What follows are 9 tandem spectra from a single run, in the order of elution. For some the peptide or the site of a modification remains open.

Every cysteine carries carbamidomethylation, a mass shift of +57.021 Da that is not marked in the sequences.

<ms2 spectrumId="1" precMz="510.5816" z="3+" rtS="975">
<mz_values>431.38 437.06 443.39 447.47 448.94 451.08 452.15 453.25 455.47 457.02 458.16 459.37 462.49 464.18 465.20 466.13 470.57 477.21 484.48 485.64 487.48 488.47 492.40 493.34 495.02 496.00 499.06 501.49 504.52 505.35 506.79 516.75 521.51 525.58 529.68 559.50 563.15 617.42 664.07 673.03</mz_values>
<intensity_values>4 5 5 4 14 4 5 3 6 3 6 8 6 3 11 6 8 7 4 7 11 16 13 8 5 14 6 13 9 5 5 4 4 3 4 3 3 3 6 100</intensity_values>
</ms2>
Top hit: GKPERDDDEGKQR (confidence 0.60) or something unlisted (confidence 0.40)
Assignments: 488.47 y4; 617.42 y5; 673.03 y11^2

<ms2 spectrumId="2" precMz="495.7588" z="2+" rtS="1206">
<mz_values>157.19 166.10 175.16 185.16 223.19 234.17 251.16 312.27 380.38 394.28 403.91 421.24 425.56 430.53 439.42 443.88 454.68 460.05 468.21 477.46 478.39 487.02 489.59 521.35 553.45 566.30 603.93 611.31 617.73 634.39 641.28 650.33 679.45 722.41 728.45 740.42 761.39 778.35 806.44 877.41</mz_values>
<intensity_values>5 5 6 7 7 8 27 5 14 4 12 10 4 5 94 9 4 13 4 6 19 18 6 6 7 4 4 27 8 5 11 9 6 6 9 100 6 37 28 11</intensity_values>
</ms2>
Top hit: LHEDAIHR (confidence 0.95)
Assignments: 157.19 y1-H2O; 175.16 y1; 223.19 a2; 234.17 b2-NH3; 251.16 b2; 312.27 y2; 380.38 b3; 439.42 y7^2; 487.02 prec-H2O^2; 566.30 b5; 611.31 y5; 679.45 b6; 722.41 y6-H2O; 740.42 y6; 877.41 y7

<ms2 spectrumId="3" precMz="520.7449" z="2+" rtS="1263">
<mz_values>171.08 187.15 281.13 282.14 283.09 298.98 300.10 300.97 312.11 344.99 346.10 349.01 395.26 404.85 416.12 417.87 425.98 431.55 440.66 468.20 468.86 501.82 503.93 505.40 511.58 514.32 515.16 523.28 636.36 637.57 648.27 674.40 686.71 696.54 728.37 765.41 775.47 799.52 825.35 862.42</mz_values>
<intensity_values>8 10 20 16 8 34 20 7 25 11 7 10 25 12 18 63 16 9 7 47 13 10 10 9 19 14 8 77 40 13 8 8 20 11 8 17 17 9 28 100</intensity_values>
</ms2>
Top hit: not identified

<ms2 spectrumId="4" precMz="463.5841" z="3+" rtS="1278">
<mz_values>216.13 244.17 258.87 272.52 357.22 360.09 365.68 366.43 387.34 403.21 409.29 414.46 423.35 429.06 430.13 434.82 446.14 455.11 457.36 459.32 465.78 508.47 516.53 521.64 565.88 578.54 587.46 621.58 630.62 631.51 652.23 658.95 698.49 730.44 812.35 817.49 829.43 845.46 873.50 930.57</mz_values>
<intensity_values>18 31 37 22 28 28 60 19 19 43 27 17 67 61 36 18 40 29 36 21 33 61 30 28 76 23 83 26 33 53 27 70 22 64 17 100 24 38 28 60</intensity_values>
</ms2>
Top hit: EEERLSELKQK (confidence 0.65) or something unlisted (confidence 0.35)
Assignments: 216.13 y5^3; 258.87 b2 or y4^2; 272.52 b4^2; 360.09 a3; 403.21 y3; 423.35 y7^2; 516.53 y4; 565.88 y9^2; 621.58 b10^2 or y10-H2O^2; 630.62 y10^2; 845.46 y7; 873.50 b7

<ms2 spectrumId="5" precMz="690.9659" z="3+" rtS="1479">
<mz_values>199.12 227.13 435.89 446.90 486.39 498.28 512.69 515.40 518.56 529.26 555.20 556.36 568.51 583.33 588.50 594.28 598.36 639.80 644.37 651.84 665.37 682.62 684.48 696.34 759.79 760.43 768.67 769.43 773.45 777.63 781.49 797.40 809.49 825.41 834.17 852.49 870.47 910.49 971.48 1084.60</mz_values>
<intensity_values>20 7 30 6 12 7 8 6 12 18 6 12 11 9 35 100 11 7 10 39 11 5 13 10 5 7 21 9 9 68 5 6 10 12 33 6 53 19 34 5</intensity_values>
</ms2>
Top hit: unidentified

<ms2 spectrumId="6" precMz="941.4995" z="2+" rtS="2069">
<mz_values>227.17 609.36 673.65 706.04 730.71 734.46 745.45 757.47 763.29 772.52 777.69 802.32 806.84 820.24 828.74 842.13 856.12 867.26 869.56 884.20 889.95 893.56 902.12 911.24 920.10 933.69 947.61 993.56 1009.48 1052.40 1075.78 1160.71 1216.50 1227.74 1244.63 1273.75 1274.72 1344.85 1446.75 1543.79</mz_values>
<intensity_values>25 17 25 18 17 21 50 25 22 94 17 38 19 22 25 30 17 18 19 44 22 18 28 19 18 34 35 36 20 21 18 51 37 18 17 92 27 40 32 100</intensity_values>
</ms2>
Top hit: ILLPTAGGPDSDLSAEVAR (confidence 0.90)
Assignments: 227.17 b2; 609.36 b6; 745.45 y7; 828.74 y17^2; 947.61 y9; 1216.50 y12; 1273.75 y13; 1274.72 y13 M+1; 1344.85 y14

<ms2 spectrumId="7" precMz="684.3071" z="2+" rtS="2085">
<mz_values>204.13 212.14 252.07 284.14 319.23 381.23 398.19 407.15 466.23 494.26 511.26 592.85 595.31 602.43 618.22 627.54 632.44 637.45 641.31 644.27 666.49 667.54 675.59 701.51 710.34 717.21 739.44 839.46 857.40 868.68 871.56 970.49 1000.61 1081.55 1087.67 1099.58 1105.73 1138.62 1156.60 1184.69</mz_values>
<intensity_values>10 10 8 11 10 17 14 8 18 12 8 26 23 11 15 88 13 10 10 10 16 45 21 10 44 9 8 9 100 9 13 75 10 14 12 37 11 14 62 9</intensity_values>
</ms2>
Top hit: NPGELFDEFDGK (confidence 0.99)
Assignments: 204.13 y2; 212.14 b2; 252.07 b3-NH3; 319.23 y3; 381.23 b4-NH3; 398.19 b4; 466.23 y4; 494.26 b5-NH3; 511.26 b5; 595.31 y5; 627.54 y11^2; 641.31 b6-NH3; 675.59 prec-H2O^2; 710.34 y6; 839.46 y7-H2O; 857.40 y7; 970.49 y8; 1081.55 y9-H2O; 1099.58 y9; 1138.62 y10-H2O; 1156.60 y10

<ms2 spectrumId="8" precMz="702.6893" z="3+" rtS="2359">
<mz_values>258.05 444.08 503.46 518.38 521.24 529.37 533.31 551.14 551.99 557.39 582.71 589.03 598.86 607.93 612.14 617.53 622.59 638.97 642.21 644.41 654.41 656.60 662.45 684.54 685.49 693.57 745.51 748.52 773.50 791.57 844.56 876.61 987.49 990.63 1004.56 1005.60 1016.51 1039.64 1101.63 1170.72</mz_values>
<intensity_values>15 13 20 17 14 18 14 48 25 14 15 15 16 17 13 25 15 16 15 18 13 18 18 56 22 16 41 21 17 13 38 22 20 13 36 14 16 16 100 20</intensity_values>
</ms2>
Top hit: FGLEGAESLTPCVSELIQR (confidence 0.90)
Assignments: 503.46 b10^2; 529.37 y4; 557.39 b6-H2O; 745.51 y6; 844.56 y7; 987.49 b10-H2O or y8-NH3; 1004.56 y8; 1101.63 y9

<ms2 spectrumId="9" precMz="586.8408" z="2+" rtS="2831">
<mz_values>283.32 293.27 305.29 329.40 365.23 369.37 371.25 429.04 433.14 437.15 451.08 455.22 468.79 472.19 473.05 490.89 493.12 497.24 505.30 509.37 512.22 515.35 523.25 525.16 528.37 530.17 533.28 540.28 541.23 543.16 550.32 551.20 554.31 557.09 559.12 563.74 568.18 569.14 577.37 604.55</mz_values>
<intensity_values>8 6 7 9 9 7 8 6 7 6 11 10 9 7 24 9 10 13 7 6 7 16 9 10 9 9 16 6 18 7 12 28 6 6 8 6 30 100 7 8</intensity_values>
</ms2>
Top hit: no reliable match

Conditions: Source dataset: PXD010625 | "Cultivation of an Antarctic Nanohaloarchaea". Conditions of this sample: run type: fraction series; organism: Candidatus Nanohaloarchaeum antarcticus with Halorubrum lacusprofundi (enrichment co-culture); material: cells (whole cell protein extract); extract: SDS-PAGE gel slice, in-gel trypsin digest; fraction: gel slice 95-175 kDa. Peptides were produced with trypsin as the protease. Source instrument: Orbitrap Fusion Lumos. The fragment scans are low resolution (about ±0.5 m/z).